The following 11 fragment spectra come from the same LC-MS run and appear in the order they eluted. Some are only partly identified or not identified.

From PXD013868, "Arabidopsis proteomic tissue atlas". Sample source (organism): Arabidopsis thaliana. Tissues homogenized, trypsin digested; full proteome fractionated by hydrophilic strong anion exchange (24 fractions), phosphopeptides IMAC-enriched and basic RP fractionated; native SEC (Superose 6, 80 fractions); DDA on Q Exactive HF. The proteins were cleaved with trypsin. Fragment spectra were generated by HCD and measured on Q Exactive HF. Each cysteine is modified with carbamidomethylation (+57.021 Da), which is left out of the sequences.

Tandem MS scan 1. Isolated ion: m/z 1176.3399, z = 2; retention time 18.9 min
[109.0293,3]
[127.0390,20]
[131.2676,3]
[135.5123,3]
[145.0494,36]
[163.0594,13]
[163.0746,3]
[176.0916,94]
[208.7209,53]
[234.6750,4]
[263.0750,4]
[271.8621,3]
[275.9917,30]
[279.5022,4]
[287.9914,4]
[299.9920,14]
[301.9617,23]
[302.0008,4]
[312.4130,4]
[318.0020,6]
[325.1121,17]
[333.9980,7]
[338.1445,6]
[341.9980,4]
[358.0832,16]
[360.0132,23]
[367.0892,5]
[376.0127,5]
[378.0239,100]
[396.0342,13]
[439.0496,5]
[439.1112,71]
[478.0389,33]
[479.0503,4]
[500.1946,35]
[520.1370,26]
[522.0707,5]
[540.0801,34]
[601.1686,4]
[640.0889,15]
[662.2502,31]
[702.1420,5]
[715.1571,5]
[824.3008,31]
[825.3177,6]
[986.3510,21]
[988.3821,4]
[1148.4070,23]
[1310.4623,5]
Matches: not identified

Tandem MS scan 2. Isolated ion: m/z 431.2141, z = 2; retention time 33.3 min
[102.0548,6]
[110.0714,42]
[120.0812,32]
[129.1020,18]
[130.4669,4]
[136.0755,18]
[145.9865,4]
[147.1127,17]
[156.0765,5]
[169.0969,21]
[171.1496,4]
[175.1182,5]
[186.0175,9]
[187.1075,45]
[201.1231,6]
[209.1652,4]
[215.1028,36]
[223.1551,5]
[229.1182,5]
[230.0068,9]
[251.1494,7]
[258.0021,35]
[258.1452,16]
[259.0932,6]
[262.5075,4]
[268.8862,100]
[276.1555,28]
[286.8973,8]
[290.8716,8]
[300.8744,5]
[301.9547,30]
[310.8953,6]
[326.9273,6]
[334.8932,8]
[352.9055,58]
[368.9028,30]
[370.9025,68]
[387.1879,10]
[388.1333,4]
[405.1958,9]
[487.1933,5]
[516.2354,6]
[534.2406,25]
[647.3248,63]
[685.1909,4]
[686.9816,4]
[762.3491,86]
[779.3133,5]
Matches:
1. VDLEEEK	almost certain
Modifications: none; Formula: C36H60N8O16
Labelled peaks:
[102.0548,6] (immonium E)
[110.0714,42] (?)
[120.0812,32] (?)
[129.1020,18] (y1-18)
[130.4669,4] (?)
[136.0755,18] (?)
[145.9865,4] (?)
[147.1127,17] (y1)
[156.0765,5] (?)
[169.0969,21] (?)
[171.1496,4] (?)
[175.1182,5] (?)
[186.0175,9] (?)
[187.1075,45] (a2)
[201.1231,6] (?)
[209.1652,4] (?)
[215.1028,36] (b2)
[223.1551,5] (?)
[229.1182,5] (?)
[230.0068,9] (?)
[251.1494,7] (?)
[258.0021,35] (?)
[258.1452,16] (y2-18)
[259.0932,6] (?)
[262.5075,4] (?)
[268.8862,100] (?)
[276.1555,28] (y2)
[286.8973,8] (?)
[290.8716,8] (?)
[300.8744,5] (?)
[301.9547,30] (?)
[310.8953,6] (?)
[326.9273,6] (?)
[334.8932,8] (?)
[352.9055,58] (?)
[368.9028,30] (?)
[370.9025,68] (?)
[387.1879,10] (y3-18)
[388.1333,4] (int(EEE))
[405.1958,9] (y3)
[487.1933,5] (?)
[516.2354,6] (y4-18)
[534.2406,25] (y4)
[647.3248,63] (y5)
[685.1909,4] (?)
[686.9816,4] (?)
[762.3491,86] (y6)
[779.3133,5] (?)

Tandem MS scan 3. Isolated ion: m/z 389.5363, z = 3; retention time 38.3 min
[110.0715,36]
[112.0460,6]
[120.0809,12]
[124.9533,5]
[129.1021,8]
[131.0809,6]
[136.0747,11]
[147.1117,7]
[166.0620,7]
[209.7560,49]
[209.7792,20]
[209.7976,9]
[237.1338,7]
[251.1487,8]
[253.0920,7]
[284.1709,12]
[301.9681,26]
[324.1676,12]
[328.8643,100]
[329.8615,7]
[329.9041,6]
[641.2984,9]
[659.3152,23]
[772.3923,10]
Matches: no peptide assigned

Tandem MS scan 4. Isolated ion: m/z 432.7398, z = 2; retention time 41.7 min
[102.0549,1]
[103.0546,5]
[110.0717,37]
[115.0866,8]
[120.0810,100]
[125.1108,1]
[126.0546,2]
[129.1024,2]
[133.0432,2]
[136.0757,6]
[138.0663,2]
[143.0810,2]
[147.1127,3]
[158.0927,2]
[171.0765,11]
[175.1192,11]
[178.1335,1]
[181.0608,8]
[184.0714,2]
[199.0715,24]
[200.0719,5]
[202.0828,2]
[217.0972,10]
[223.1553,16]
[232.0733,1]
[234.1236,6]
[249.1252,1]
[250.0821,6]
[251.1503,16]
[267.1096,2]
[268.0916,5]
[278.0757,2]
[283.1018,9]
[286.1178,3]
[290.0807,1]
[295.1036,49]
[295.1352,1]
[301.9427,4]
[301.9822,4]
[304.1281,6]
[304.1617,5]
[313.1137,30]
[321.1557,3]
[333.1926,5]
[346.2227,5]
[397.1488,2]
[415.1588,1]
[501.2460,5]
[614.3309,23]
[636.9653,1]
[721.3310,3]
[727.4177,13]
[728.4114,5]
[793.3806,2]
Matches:
1. HLPDQVR	about even
Labelled peaks:
[102.0549,1] (?)
[103.0546,5] (?)
[110.0717,37] (immonium H)
[115.0866,8] (?)
[120.0810,100] (?)
[125.1108,1] (?)
[126.0546,2] (?)
[129.1024,2] (?)
[133.0432,2] (?)
[136.0757,6] (?)
[138.0663,2] (?)
[143.0810,2] (?)
[147.1127,3] (?)
[158.0927,2] (y1-17)
[171.0765,11] (?)
[175.1192,11] (y1)
[178.1335,1] (?)
[181.0608,8] (?)
[184.0714,2] (?)
[199.0715,24] (?)
[200.0719,5] (?)
[202.0828,2] (?)
[217.0972,10] (?)
[223.1553,16] (a2)
[232.0733,1] (?)
[234.1236,6] (?)
[249.1252,1] (?)
[250.0821,6] (?)
[251.1503,16] (b2)
[267.1096,2] (?)
[268.0916,5] (?)
[278.0757,2] (?)
[283.1018,9] (?)
[286.1178,3] (?)
[290.0807,1] (?)
[295.1036,49] (?)
[295.1352,1] (?)
[301.9427,4] (?)
[301.9822,4] (?)
[304.1281,6] (?)
[304.1617,5] (?)
[313.1137,30] (?)
[321.1557,3] (?)
[333.1926,5] (?)
[346.2227,5] (?)
[397.1488,2] (?)
[415.1588,1] (?)
[501.2460,5] (?)
[614.3309,23] (y5)
[636.9653,1] (?)
[721.3310,3] (?)
[727.4177,13] (y6)
[728.4114,5] (?)
[793.3806,2] (?)

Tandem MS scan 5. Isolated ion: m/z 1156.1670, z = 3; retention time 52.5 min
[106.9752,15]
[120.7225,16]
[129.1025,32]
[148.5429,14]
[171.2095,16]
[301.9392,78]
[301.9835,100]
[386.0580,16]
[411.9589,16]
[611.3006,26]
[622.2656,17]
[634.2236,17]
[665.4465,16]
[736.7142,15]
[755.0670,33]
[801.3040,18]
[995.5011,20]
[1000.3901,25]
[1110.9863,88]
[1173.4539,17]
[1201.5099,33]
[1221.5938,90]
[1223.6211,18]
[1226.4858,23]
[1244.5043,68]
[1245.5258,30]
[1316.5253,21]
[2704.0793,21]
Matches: no peptide assigned

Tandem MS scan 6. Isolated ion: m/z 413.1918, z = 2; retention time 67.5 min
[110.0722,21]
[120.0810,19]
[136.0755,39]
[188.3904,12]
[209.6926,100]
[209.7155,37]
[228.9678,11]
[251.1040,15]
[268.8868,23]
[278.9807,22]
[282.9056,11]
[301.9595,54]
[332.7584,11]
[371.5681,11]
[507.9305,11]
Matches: none found

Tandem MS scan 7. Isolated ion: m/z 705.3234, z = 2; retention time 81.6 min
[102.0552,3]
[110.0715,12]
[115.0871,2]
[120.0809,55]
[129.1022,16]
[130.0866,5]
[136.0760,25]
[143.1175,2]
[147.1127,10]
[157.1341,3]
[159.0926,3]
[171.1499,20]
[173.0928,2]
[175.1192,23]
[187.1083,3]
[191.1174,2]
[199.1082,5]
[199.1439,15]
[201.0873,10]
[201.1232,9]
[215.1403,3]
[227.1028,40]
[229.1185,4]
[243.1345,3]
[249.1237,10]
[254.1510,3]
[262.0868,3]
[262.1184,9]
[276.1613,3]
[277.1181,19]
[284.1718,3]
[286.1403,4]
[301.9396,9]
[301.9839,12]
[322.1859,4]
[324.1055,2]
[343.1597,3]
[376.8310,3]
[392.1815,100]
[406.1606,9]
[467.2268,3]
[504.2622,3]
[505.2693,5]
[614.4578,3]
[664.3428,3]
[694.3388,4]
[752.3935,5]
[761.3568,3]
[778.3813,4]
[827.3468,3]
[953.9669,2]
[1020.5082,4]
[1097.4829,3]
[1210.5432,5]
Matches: no peptide assigned

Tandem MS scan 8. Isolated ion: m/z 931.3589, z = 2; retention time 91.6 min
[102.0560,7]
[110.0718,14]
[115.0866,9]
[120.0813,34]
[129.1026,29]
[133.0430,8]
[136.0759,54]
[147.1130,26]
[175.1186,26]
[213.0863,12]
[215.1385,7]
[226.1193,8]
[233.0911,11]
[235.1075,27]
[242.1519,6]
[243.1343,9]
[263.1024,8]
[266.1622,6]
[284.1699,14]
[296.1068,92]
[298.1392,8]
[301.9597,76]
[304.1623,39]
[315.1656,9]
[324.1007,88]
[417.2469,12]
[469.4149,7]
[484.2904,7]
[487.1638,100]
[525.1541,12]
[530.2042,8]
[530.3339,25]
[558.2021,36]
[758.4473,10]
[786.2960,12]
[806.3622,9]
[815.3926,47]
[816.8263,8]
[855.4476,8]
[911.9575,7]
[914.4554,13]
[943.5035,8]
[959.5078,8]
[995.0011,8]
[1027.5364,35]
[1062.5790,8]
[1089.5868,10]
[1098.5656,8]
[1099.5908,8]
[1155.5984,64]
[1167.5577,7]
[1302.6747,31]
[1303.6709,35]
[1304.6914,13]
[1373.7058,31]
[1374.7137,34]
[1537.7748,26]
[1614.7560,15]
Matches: unassigned
A peptide near this m/z would explain some peaks: CYYAFGALVSEDLSHK (2+), giving y1 147.1130, y2 284.1699, b2 324.1007, y4 484.2904, b3 487.1638, b4 558.2021, y7 815.3926, y8 914.4554, y9 1027.5364, y11 1155.5984, y12 1302.6747, y13 1373.7058

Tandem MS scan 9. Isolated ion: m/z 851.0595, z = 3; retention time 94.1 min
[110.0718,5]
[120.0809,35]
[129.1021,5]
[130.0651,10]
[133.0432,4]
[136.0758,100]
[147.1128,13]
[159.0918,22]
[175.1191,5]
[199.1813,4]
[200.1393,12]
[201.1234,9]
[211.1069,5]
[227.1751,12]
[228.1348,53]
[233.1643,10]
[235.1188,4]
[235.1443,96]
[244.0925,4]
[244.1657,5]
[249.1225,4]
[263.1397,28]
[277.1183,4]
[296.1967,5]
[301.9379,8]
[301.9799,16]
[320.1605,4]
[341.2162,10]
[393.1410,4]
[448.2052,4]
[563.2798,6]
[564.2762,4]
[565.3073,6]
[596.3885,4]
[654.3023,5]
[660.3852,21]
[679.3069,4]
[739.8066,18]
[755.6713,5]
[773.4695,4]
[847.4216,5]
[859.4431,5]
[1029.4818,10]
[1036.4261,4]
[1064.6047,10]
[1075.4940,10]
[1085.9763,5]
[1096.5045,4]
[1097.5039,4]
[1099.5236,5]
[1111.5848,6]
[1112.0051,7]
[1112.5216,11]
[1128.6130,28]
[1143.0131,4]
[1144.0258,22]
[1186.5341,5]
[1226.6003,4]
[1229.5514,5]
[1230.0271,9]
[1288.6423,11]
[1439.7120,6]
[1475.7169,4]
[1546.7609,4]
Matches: unassigned

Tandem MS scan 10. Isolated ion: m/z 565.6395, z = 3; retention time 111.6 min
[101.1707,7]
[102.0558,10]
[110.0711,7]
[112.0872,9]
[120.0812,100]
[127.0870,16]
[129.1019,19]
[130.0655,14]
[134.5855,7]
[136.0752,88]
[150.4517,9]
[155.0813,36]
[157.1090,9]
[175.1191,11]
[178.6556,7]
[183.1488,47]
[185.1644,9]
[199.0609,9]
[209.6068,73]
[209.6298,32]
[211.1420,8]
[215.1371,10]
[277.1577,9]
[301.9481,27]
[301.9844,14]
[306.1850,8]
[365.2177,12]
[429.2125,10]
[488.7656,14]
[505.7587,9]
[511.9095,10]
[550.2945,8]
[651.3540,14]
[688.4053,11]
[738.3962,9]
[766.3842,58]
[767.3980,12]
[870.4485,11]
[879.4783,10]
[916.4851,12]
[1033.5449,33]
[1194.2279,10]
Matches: no confident match

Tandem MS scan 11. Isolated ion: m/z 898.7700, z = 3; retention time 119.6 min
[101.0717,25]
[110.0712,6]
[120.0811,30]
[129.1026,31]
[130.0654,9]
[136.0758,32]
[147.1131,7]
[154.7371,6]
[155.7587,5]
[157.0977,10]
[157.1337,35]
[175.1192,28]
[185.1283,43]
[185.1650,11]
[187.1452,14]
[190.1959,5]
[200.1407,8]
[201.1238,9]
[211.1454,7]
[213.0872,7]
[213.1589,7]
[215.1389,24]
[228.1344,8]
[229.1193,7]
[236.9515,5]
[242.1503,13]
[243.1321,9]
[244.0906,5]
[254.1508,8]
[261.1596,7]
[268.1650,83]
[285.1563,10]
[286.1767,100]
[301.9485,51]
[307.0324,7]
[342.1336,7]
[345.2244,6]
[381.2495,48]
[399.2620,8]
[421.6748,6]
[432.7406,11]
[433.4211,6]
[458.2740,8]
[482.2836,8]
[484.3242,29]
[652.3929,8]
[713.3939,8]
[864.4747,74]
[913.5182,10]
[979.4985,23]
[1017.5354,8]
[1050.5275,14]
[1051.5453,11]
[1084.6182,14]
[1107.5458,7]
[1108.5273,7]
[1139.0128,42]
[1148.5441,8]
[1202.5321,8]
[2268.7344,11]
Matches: no peptide assigned